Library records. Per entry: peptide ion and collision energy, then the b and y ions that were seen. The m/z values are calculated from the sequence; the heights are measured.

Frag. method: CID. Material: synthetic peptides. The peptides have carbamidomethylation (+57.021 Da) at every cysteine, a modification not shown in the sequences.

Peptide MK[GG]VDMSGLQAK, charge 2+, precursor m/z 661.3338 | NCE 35
[218.150, 0.02] [y2]
[346.208, 0.04] [y3]
[374.186, 0.24] [b2]
[403.680, 0.01] [b6++]
[459.293, 0.02] [y4]
[473.254, 0.25] [b3]
[474.745, 0.05] [y9++]
[488.733, 0.01] [b8++]
[516.314, 0.10] [y5]
[552.762, 0.02] [b9++]
[588.281, 0.14] [b4]
[595.814, 0.22] [y10++]
[603.346, 0.20] [y6]
[719.321, 0.07] [b5]
[734.387, 0.19] [y7]
[806.354, 0.06] [b6]
[849.413, 0.56] [y8]
[863.375, 0.02] [b7]
[948.482, 1.00] [y9]
[976.459, 0.07] [b8]
[1104.518, 0.06] [b9]
[1175.555, 0.06] [b10]
[1190.620, 0.01] [y10]

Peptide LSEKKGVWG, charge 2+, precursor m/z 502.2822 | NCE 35
[201.123, 0.10] [b2]
[262.119, 0.22] [y2]
[330.166, 0.02] [b3]
[337.703, 0.04] [y6++]
[402.224, 0.11] [y7++]
[418.208, 0.02] [y4]
[445.740, 1.00] [y8++]
[458.261, 0.04] [b4]
[464.766, 0.24] [b8++]
[546.303, 0.11] [y5]
[586.356, 0.05] [b5]
[643.377, 0.04] [b6]
[674.398, 0.31] [y6]
[742.446, 0.36] [b7]
[803.441, 0.23] [y7]
[890.473, 0.10] [y8]

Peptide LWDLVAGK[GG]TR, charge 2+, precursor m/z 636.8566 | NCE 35
[276.167, 0.11] [y2]
[300.171, 0.12] [b2]
[373.219, 0.02] [y6++]
[415.198, 0.38] [b3]
[429.761, 0.01] [y7++]
[487.275, 0.07] [y8++]
[499.277, 0.10] [b8++]
[518.305, 0.13] [y3]
[528.282, 0.18] [b4]
[549.801, 0.03] [b9++]
[575.326, 0.88] [y4]
[580.315, 0.70] [y9++]
[627.350, 0.97] [b5]
[646.363, 1.00] [y5]
[698.387, 0.29] [b6]
[745.432, 0.47] [y6]
[755.409, 0.05] [b7]
[858.516, 0.13] [y7]
[973.543, 0.30] [y8]
[997.547, 0.16] [b8]
[1098.594, 0.06] [b9]

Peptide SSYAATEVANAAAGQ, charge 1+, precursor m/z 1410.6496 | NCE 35
[531.252, 0.01] [y6]
[602.289, 0.03] [y7]
[701.358, 0.09] [y8]
[710.299, 0.06] [b7]
[809.368, 0.10] [b8]
[830.400, 0.03] [y9]
[880.405, 0.09] [b9]
[931.448, 0.07] [y10]
[994.448, 0.12] [b10]
[1002.485, 0.06] [y11]
[1065.485, 1.00] [b11]
[1073.522, 0.05] [y12]
[1136.522, 0.69] [b12]
[1207.559, 0.77] [b13]
[1236.585, 0.04] [y13]
[1264.580, 0.46] [b14]

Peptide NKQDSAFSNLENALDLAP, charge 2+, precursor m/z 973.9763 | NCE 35
[300.192, 0.01] [y3]
[486.231, 0.01] [b4]
[644.300, 0.02] [b6]
[710.329, 0.02] [b13++]
[713.383, 0.02] [y7]
[766.871, 0.03] [b14++]
[791.368, 0.02] [b7]
[824.384, 0.05] [b15++]
[842.425, 0.05] [y8]
[878.400, 0.03] [b8]
[880.926, 0.15] [b16++]
[916.955, 1.00] [y17++]
[955.509, 0.03] [y9]
[992.443, 0.01] [b9]
[1105.527, 0.04] [b10]
[1234.570, 0.02] [b11]
[1532.734, 0.02] [b14]

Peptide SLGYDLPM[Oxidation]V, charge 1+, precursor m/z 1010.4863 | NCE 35
[362.174, 1.00] [y3]
[475.258, 0.11] [y4]
[590.285, 0.03] [y5]
[649.319, 0.10] [b6]
[746.372, 0.08] [b7]
[753.349, 0.02] [y6]
[810.370, 0.06] [y7]
[893.407, 0.11] [b8]

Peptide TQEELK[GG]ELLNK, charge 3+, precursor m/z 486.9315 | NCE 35
[147.113, 0.05] [y1]
[187.624, 0.02] [y3++]
[230.114, 0.27] [b2]
[261.156, 0.34] [y2]
[308.687, 0.03] [y5++]
[359.156, 0.11] [b3]
[374.240, 0.37] [y3]
[422.214, 0.14] [b6++]
[429.756, 0.54] [y6++]
[543.277, 0.15] [b8++]
[550.819, 0.08] [y8++]
[599.819, 0.20] [b9++]
[601.283, 0.34] [b5]
[615.340, 0.88] [y9++]
[616.366, 1.00] [y5]
[656.841, 0.06] [b10++]
[679.370, 0.09] [y10++]
[843.421, 0.04] [b6]
[858.504, 0.03] [y6]
[971.588, 0.01] [y7]
[972.463, 0.03] [b7]
[1085.547, 0.02] [b8]

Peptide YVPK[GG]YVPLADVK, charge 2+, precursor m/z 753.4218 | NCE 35
[246.181, 0.02] [y2]
[602.330, 0.04] [b4]
[622.356, 1.00] [y10++]
[642.382, 0.05] [y6]
[741.451, 0.02] [y7]
[864.461, 0.02] [b6]
[904.514, 0.04] [y8]
[1243.704, 0.05] [y10]
[1260.662, 0.01] [b10]